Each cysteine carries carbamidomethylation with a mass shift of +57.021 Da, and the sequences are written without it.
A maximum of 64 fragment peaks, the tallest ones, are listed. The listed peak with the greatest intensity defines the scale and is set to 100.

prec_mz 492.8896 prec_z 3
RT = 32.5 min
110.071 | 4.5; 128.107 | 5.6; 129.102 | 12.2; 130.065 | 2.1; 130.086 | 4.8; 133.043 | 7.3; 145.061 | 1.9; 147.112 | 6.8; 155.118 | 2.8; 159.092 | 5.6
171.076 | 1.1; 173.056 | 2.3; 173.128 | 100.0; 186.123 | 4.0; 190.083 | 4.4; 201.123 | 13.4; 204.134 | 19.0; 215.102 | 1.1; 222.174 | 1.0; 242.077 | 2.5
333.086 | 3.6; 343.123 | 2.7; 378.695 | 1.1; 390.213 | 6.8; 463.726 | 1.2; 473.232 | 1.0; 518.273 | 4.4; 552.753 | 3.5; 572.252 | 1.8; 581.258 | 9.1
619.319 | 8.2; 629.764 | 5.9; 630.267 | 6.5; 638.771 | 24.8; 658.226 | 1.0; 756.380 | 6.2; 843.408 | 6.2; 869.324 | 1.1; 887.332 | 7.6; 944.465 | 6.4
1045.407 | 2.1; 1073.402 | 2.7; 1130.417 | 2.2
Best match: TVDGCTSHTGAWGK 99%
Calculated monoisotopic mass: 1475.6463 Da
Share of listed intensity explained: 87%
Protein match: Collagen alpha-1(I) chain (COL1A1, P02452)
Residues: 1411-1424
Residues the ladder does not order: T1-V2, G10-A11
Peak identities:
110.071 | 4.5 "imm. H"; 128.107 | 5.6 "?"; 129.102 | 12.2 "y1-H2O"; 130.065 | 2.1 "?"; 130.086 | 4.8 "y1-NH3"; 133.043 | 7.3 "imm. C(cam)"; 145.061 | 1.9 "DG-CO internal"; 147.112 | 6.8 "y1"; 155.118 | 2.8 "?"; 159.092 | 5.6 "imm. W"
171.076 | 1.1 "?"; 173.056 | 2.3 "DG internal"; 173.128 | 100.0 "a2"; 186.123 | 4.0 "y2-H2O"; 190.083 | 4.4 "?"; 201.123 | 13.4 "b2"; 204.134 | 19.0 "y2"; 215.102 | 1.1 "VD internal"; 222.174 | 1.0 "?"; 242.077 | 2.5 "?"
333.086 | 3.6 "DGC internal"; 343.123 | 2.7 "?"; 378.695 | 1.1 "y7++"; 390.213 | 6.8 "y3"; 463.726 | 1.2 "y9-H2O++"; 473.232 | 1.0 "?"; 518.273 | 4.4 "y5"; 552.753 | 3.5 "y10++"; 572.252 | 1.8 "y11-H2O++"; 581.258 | 9.1 "y11++"
619.319 | 8.2 "y6"; 629.764 | 5.9 "y12-H2O++"; 630.267 | 6.5 "y12-NH3++"; 638.771 | 24.8 "y12++"; 658.226 | 1.0 "?"; 756.380 | 6.2 "y7"; 843.408 | 6.2 "y8"; 869.324 | 1.1 "?"; 887.332 | 7.6 "?"; 944.465 | 6.4 "y9"
1045.407 | 2.1 "?"; 1073.402 | 2.7 "?"; 1130.417 | 2.2 "?"

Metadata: Origin (species): Homo sapiens. Conditions of this sample: strain: HCA2-hTert; material: primary fibroblasts; genotype: wild type; treatment: heavy SILAC labeling (13C6 Arg, 13C6 Lys); time: 4 days of labeling; medium: SILAC MEM with 15% dialyzed FBS; setting: confluent quiescent culture; fraction: 5. Fragmentation: HCD.